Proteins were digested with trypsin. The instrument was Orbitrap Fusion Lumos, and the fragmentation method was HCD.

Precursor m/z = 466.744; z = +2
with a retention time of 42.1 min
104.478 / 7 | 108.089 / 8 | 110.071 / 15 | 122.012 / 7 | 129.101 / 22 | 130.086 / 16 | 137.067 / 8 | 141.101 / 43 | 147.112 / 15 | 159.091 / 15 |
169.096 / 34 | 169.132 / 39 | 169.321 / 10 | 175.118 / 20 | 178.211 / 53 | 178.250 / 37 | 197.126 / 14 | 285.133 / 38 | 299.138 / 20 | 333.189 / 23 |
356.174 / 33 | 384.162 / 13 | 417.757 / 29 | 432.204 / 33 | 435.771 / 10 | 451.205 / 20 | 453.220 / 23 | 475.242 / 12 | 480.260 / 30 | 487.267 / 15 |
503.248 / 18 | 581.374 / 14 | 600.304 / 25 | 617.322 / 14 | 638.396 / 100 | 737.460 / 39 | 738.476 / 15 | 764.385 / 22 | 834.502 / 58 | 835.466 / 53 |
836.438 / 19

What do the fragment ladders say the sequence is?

The precursor sits at m/z 466.744 with charge 2+, so the neutral mass is 931.473 Da.

The y ions, taken from the C-terminus, build up from water plus a proton (19.018):
y1 147.112: +128.094 = K
y2 333.189: +186.077 = W
y3 480.260: +147.071 = F
y4 617.322: +137.062 = H
y5 764.385: +147.063 = F
Step from the final y ion to the whole peptide (MH+): 168.10 = possibly A + P

Here is the b series, read from the N-terminus and starting from a proton (1.007):
b2 169.096: +168.089 = possibly A + P
b4 453.220: +284.124 = possibly F + H
b5 600.304: +147.084 = F
Going from the last b ion to the whole peptide (MH+ minus water): 314.17 = possibly K + W

Combined: (168.089 Da)FHFWK. These steps give only the mass of each gap.

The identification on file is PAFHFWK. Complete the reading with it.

168.089 = PA (calculated 168.090)
Total: 931.470 Da calculated, 931.473 Da from the precursor.

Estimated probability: 98%
Annotated peaks: 141.101: a2 | 169.096: b2 | 432.204: internal-FHF | 480.260: y3 | 600.304: b5 | 453.220: b4 | 333.189: y2 | 129.101: y1-H2O | 764.385: y5 | 130.086: y1-NH3 | 159.091: immonium W | 147.112: y1 | 110.071: immonium H | 617.322: y4